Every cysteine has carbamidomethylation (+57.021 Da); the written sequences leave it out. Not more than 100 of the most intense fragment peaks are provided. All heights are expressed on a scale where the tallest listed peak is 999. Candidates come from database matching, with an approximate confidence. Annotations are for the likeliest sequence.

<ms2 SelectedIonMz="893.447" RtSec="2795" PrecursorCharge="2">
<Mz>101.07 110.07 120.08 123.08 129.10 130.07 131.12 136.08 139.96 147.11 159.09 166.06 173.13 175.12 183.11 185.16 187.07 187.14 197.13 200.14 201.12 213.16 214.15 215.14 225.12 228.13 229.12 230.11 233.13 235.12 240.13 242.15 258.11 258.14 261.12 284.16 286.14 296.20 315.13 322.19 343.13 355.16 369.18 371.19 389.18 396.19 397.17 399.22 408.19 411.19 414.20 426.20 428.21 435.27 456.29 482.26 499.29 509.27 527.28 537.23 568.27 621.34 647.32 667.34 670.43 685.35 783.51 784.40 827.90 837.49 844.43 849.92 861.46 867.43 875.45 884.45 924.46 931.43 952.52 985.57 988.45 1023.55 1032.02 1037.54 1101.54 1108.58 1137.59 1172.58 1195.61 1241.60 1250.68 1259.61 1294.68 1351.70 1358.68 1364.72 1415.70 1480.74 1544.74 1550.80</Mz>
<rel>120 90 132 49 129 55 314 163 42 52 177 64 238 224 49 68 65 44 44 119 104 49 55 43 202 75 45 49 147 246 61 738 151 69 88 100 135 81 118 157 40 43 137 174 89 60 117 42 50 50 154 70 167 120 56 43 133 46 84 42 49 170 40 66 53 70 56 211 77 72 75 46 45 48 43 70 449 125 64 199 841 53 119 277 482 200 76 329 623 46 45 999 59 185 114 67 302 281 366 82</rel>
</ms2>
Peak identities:
m/z 175.12: y1+ +R
m/z 322.19: y2+ +F
m/z 435.27: y3+ +I
m/z 621.34: y5+ +GE
m/z 784.40: y6+ +Y
m/z 931.43: y7+ +M(+15.99)
m/z 988.45: y8+ +G
m/z 1101.54: y9+ +L
m/z 1172.58: y10+ +A
m/z 1259.61: y11+ +S
m/z 1358.68: y12+ +V
m/z 1415.70: y13+ +G
m/z 1544.74: y14+ +E
m/z 242.15: b2+ +IQ
m/z 371.19: b3+ +E
m/z 428.21: b4+ +G
m/z 527.28: b5+ +V
m/z 685.35: b7+ +SA
m/z 867.43: y7-CH4SO+
m/z 924.46: y8-CH4SO+
m/z 1037.54: y9-CH4SO+
m/z 1108.58: y10-CH4SO+
m/z 1195.61: y11-CH4SO+
m/z 1241.60: y11-H2O+
m/z 1294.68: y12-CH4SO+
m/z 1351.70: y13-CH4SO+
m/z 1480.74: y14-CH4SO+
m/z 827.90: y15-H2O++
m/z 225.12: b2-NH3+
m/z 411.19: b4-NH3+
m/z 509.27: b5-H2O+
m/z 667.34: b7-H2O+
m/z 214.15: a2+
m/z 499.29: a5+
m/z 884.45: p-H2O++
m/z 187.07: int EG
m/z 230.11: int QE-CO
m/z 240.13: int VSA-H2O
m/z 258.11: int QE
m/z 258.14: int VSA
m/z 286.14: int EGV
m/z 315.13: int QEG
m/z 389.18: int ALGM(+15.99)
m/z 414.20: int QEGV
m/z 101.07: immonium Q
m/z 120.08: immonium F
m/z 136.08: immonium Y
Interpretation: IQEGVSALGM(+15.99)YGEIFR (confidence 0.99)
Modified residues: oxidation on M10
Calculated mass: 1784.8767 Da
Backbone bonds with an ion: 13 of 15

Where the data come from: The protease here was trypsin. Setup: Orbitrap Exploris 480, HCD.